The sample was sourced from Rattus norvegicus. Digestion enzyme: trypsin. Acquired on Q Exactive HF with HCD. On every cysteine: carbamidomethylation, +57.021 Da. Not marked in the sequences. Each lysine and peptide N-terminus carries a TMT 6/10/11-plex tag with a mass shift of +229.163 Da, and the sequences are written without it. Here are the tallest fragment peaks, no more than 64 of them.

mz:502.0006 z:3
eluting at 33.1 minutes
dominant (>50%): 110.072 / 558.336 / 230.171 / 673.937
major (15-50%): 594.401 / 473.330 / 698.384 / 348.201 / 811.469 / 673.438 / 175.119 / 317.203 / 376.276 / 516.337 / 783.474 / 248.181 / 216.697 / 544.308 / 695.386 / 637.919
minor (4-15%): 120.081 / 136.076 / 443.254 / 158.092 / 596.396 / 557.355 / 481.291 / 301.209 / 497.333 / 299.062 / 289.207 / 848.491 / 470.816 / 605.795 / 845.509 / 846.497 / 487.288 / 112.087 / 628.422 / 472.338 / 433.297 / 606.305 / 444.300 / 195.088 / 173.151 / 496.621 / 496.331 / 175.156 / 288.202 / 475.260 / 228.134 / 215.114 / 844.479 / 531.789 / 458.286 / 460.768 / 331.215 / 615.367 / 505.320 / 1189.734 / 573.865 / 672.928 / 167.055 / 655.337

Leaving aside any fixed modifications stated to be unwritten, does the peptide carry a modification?
No, nothing to report.

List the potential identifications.
SPFLKPK, 0.95

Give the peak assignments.
ion	m/z
tag ion	230.171
y6 2+	594.401
y2	473.330
b1	317.203
y1	376.276
b5 2+	516.337
F immonium	120.081
a1	289.207
y4 2+	472.338
p-NH3 3+	496.331

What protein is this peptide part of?
FYVE and coiled-coil domain-containing protein 1 (Fyco1, D3Z9D2), residues 139 to 145.

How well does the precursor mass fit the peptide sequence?
The theoretical value, m/z 502.0004, yields a relative error of +0.4 ppm.

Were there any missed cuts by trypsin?
The peptide contains none.